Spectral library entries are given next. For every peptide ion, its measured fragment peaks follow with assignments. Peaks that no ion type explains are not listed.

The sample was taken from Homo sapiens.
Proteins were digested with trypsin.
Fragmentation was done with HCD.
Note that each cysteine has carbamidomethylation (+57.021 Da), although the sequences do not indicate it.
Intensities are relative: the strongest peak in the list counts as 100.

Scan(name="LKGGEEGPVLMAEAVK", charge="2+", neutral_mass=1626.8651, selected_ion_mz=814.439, mz_values=np.array([129.103,130.086,147.113,242.186,244.093,246.182,317.220,446.261,517.299,614.321,648.336,757.892,761.419,957.538,1014.568,1111.596,1143.612,1386.697]), intensity_values=np.array([100,11,14,11,5,4,5,3,5,4,5,14,12,5,13,4,4,23]), assignment=["y(1)-H2O","y(1)-NH3","y(1)","b(2)","int. GGE","y(2)","y(3)","y(4)","y(5)","b(6)","y(6)","y(15)++","y(7)","y(9)","y(10)","b(11)","y(11)","y(14)"])
Probability: 0.99

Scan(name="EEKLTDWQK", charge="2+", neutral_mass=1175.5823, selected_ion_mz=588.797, mz_values=np.array([84.045,84.081,86.097,101.071,102.055,129.102,130.086,147.113,159.092,231.097,241.080,257.160,258.144,259.092,315.145,369.176,459.757,461.250,482.259,500.272,524.277,576.276,579.792,583.308,677.324,698.335,716.342,790.407,884.413,918.507]), intensity_values=np.array([12,20,49,18,16,95,14,33,11,11,5,6,13,6,3,6,19,26,15,4,7,10,100,6,39,15,6,29,6,6]), assignment=["E-H2O immonium","K-NH3 immonium","L/I immonium","Q immonium","a(1)","y(1)-H2O","y(1)-NH3","y(1)","W immonium","a(2)","b(2)-H2O","y(2)-H2O","y(2)-NH3","b(2)","int. WQ","b(3)-H2O","y(7)++","y(3)","b(4)-H2O","b(4)","y(8)++","y(4)","p-H2O++","b(5)-H2O","y(5)","b(6)-H2O","b(6)","y(6)","b(7)-H2O","y(7)"])
Probability: 0.99